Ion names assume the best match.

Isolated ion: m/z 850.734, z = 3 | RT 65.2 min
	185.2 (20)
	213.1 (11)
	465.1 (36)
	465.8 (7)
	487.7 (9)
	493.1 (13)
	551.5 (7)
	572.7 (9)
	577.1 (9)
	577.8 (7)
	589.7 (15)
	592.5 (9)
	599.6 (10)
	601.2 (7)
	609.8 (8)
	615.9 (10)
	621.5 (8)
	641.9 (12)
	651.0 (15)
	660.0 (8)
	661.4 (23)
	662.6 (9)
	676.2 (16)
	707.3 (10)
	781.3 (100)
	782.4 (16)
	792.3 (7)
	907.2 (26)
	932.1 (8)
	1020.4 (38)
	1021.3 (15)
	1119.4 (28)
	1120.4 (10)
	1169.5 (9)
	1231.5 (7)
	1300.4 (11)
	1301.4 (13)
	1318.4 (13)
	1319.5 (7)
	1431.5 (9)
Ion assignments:
213.1  b2
572.7  b11++
707.3  b14-H2O++
792.3  y7
907.2  y8
1020.4  y9
1021.3  y9 13C
1119.4  y10
1120.4  y10 13C
1169.5  y22++
1231.5  b12
1300.4  b13-H2O
1318.4  b13
1431.5  b14
What it could be: {"VLGSSFTHEADSSIVLDENSGEEK": 0.90}
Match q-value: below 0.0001
Precursor neutral mass: 2549.180 Da
Residues the ladder does not order: V1-L2, G3-D11, E18-K24

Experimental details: In terms of species, the sample is from Filifactor alocis. Recorded for this sample: material: cells; medium: fastidious anaerobe agar; time: 3 days; extract: tryptic digest (PreOmics iST). Proteins were cut into peptides with trypsin. Measured on Orbitrap Fusion (HCD). The fragment scans are low resolution (about ±0.5 m/z).